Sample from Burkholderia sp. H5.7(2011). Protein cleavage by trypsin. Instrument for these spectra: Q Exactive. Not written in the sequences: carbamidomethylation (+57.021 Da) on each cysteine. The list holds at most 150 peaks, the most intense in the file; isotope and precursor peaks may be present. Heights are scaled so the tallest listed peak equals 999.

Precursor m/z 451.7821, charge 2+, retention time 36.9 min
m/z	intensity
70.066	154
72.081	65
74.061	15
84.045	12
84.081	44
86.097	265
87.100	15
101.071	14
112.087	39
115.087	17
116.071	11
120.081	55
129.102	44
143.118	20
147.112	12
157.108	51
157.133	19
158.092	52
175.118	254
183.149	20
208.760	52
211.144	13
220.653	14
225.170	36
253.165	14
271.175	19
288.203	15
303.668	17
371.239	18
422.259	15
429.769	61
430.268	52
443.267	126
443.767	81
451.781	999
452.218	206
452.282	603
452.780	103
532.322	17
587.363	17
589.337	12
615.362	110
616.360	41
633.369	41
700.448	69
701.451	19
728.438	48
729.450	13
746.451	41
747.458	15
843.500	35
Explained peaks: y1 175.118, y2 288.203, y4 532.322, y5 633.369, y6 746.451, b3 371.239, b5 615.362, b6 728.438, y1-H2O 157.108, y1-NH3 158.092, y2-NH3 271.175, b2-NH3 253.165, a5 587.363, a6 700.448, prec-NH3++ 443.267, prec++ 451.781, imm P 70.066, imm T 74.061, imm L/I 86.097, imm R-NH3 112.087, imm F 120.081, imm L/I 13C 87.100, prec-NH3++ 13C 443.767, prec++ 13C 452.282, prec++ 13C2 452.780, b5 13C 616.360, a6 13C 701.451, y6 13C 747.458
Top candidate: RLTPFLR, 98%
Elemental formula: C42H71N13O9 | Theoretical neutral mass: 901.5498 Da | Explained intensity: 80% | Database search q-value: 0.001 | Neutral mass: 901.550 Da